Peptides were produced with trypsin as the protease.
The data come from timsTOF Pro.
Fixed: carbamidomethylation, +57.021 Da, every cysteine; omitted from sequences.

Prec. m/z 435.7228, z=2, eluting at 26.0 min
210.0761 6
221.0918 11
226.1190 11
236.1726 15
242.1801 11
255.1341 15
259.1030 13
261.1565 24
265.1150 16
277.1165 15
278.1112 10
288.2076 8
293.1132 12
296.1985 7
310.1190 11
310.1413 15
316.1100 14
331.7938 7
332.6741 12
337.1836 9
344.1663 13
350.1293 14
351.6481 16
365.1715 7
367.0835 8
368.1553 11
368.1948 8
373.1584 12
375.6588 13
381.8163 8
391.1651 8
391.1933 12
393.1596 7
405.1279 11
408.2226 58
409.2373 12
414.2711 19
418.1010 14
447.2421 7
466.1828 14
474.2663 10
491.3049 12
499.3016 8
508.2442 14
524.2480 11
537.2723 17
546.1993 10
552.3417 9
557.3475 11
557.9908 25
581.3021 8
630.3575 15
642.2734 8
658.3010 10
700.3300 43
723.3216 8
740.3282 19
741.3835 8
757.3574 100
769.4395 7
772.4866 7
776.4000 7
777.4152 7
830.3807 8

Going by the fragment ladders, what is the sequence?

The precursor at m/z 435.7228, charge 2+, has a neutral mass of 869.431 Da.

y-ion series, C-terminus onward, starting at 19.018 (water plus a proton):
y2 261.1565: +242.1387 = a mass that would fit E + L/I, or K + N
y3 408.2226: +147.0661 = F
y4 537.2723: +129.0497 = tentatively E
y5 700.3300: +163.0577 = Y
y6 757.3574: +57.0274 = G
The whole peptide (MH+) lies 113.08 above the last y ion, matching L/I

That gives LGY[gap 129.0497]F[gap 242.1387]; these steps do not settle the rest. Leu and Ile weigh the same, so both are written L.

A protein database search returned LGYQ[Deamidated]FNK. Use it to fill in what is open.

129.0497: Q[Deamidated], 129.043 by calculation
242.1387: NK, 242.138 by calculation
The peptide's calculated mass is 869.428 Da.

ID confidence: near certain, 99%
Fragment ions: 261.1565 is y2 +NK, 408.2226 is y3 +F, 537.2723 is y4 +Q[Deamidated], 700.3300 is y5 +Y, 757.3574 is y6 +G, 391.1933 is y3-NH3, 740.3282 is y6-NH3, 391.1651 is internal Q[Deamidated]FN